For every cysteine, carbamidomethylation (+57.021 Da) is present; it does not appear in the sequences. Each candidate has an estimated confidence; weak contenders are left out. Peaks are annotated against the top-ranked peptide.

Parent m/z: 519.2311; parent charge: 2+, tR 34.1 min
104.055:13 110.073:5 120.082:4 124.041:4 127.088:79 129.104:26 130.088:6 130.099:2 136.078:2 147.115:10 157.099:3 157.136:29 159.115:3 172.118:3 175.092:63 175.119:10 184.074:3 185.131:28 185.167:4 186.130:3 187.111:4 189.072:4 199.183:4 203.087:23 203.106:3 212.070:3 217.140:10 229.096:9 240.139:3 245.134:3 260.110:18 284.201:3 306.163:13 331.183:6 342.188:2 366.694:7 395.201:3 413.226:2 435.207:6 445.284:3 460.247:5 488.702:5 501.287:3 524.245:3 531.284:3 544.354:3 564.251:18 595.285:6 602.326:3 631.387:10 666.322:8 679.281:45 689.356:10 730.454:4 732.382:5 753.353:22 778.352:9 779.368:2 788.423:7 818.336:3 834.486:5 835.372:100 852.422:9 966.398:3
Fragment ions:
ion	m/z
y1+ +R	175.119
y2+ +M	306.163
y3+ +E	435.207
y4+ +E	564.251
y5+ +D	679.281
y6+ +V	778.352
y7+ +G	835.372
b2+ +AM	203.087
b3+ +G	260.110
a2+	175.092
internal GV-CO	129.104
internal GV	157.099
internal MG	189.072
Imm-M	104.055
Match: AMGVDEEMR
Reliability: 99%
Modifications: none
Formula: C40H68N12O16S2
Theoretical neutral mass: 1036.4318 Da
Mass error: +15.3 ppm
Matched intensity: 49%
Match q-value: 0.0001
Protein: GTPase Obg (obgE, A0AAW9JWZ7)
Measured neutral mass: 1036.448 Da
Residues the ladder does not order: A1-M2
Probably co-isolated: ALVSAAEM[Oxidation]TK, 2+, precursor 518.78. Ions: y1+ 147.115, b2+ 185.131, b3+ 284.201, y3+ 395.201, y4+ 524.245, y5+ 595.285, y6+ 666.322, y7+ 753.353, y8+ 852.422

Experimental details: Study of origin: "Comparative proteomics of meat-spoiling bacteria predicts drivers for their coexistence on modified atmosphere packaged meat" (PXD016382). Conditions of this sample: material: bacterial cells; medium: meat simulation medium; time: exponential growth phase. Enzyme used for proteolysis: trypsin. Instrument and fragmentation method: Q Exactive HF-X, HCD.